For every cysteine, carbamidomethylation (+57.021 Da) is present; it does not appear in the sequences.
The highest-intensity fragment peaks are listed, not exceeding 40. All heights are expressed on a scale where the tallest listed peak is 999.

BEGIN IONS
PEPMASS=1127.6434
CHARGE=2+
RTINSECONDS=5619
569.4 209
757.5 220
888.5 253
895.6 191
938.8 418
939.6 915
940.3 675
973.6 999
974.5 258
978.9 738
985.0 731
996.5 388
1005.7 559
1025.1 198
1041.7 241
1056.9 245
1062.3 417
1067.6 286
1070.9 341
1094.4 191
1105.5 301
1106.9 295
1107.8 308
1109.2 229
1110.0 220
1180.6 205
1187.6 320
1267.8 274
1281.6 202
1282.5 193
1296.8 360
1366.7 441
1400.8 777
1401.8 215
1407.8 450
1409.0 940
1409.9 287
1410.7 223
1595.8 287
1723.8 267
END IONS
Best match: TALPVSVADGRISVTQGASKALL
Probability: 99%
Monoisotopic mass: 2253.2692 Da | Error: +1.3 ppm | Share of listed intensity explained: 36% | Bonds covered: 12 of 22 | Precursor neutral mass: 2253.272 Da | Order not shown by the fragments: T1-A2, P4-S6, V7-D9, G10-R11, T15-Q16, G17-A18, S19-A21
Fragment matches: b6 569.4 | y9 888.5 | y20 2+ 985.0 | b21 2+ 1005.7 | y21 2+ 1041.7 | b22 2+ 1062.3 | b11 1067.6 | b12 1180.6 | y12 1187.6 | b13 1267.8 | b14 1366.7 | y14 1400.8 | y14 isotope 1401.8 | b16 1595.8 | b18 1723.8

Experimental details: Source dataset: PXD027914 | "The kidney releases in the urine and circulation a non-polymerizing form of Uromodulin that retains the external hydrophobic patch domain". Taxon: Homo sapiens. Conditions of this sample: method: Orbitrap Fusion Lumos, chymotrypsin digest, CID. Digestion enzyme: chymotrypsin. Peptide fragmentation: CID. Fragment masses are of low resolution, good to about 0.5 m/z.